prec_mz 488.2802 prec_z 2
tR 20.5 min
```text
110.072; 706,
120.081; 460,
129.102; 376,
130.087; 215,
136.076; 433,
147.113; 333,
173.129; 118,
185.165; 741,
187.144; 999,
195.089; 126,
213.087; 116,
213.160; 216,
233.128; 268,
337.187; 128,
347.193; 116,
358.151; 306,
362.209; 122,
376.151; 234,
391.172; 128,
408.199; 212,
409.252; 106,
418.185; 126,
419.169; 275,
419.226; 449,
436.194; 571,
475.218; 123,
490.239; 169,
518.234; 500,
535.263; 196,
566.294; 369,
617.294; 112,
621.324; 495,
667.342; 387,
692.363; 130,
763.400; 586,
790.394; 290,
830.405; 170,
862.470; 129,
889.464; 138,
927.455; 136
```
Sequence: IVAAPDYVK
Confidence in the match: 99%
Mods: none | Chemical formula: C46H74N10O13 | Calculated mass: 974.5437 Da | Precursor mass error: +2.2 ppm | Bond coverage: 5 of 8 | Source protein: Homocitrate synthase, cytosolic isozyme (LYS20, P48570) | Residues: 259-267 | Precursor neutral mass: 974.546 Da | Termini: one end was not made by the enzyme
Peaks accounted for: y_1+ (147.113), y_5+ (621.324), y_6+ (692.363), y_7+ (763.400), y_8+ (862.470), b_2+ (213.160), y_1-H2O+ (129.102), y_1-NH3+ (130.087), a_2+ (185.165), internal-PDY (376.151), internal-PDYV (475.218), imm(Y) (136.076)

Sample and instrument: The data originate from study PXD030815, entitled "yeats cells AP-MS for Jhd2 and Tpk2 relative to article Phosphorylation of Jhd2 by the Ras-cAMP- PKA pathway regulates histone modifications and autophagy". The origin of the sample is Saccharomyces cerevisiae. Conditions of this sample: material: affinity-purified protein complexes from cell lysate; medium: YPD rich medium; time: grown to OD600 1.0; extract: anti-FLAG or IgG bead affinity purification, on-bead trypsin digest. The protease here was trypsin. The fragmentation method was HCD, and the measurements were made on Q Exactive HF.